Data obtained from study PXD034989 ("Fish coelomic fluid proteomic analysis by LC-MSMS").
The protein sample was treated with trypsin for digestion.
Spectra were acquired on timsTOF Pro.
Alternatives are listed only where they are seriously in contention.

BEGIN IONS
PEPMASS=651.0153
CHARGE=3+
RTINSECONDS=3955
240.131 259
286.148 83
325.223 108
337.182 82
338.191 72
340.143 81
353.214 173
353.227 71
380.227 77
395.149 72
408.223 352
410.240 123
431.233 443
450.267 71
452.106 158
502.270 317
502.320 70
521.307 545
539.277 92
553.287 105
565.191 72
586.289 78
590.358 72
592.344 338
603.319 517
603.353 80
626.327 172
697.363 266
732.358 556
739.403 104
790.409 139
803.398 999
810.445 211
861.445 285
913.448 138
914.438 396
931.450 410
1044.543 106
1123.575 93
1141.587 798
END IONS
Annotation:
internal APA	240.13
y2-NH3+	286.15
internal APAP	337.18
internal PAAI	353.21
internal PAPAA	408.22
internal PLQA	410.24
y4+	431.23
internal PAAIP	450.27
y5+	502.27
internal PAPAAI	521.31
internal PLQAE	539.28
y6-NH3+	586.29
y6+	603.32
b7+	626.33
b8+	697.36
y7+	732.36
y8+	803.40
b9+	810.45
y9-H2O+	913.45
y9-NH3+	914.44
y9+	931.45
y10+	1044.54
y11-H2O+	1123.58
y11+	1141.59
Possible identities:
1) AFAPAPAAIPLQAETAGAQR [confident]
Precursor mass error: -4.2 ppm
Intensity explained: 79%
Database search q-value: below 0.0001
From protein: Alpha-2-macroglobulin-like (LOC113048781, A0A6P6K2K7)
Neutral mass: 1950.024 Da
Residues whose order the peaks leave open: A1-A7, G17-R20